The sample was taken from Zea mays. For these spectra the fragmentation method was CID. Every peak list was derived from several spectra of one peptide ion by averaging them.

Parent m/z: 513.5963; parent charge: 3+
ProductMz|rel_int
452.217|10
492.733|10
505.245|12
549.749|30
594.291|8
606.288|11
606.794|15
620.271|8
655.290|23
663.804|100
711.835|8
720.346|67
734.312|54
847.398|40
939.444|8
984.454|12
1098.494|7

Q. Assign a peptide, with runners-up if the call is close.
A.
1. VLDINHINDC(cam)IGR | 0.99

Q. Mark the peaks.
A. {"y11++": 663.804, "y12++": 720.346, "y6": 734.312, "y7": 847.398, "y9++": 549.749, "y11-NH3++": 655.290, "y10++ M+1": 606.794, "y8": 984.454, "y4": 505.245, "y10++": 606.288, "y8++": 492.733, "y12-NH3++": 711.835, "y5": 620.271, "y9": 1098.494}

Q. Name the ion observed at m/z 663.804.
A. What appears at m/z 663.804 is y11++, namely the last 11 residues (DINHINDCIGR), charge 2+.

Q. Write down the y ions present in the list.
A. y4, y5, y6, y7, y8, y9, y10, y11 and y12.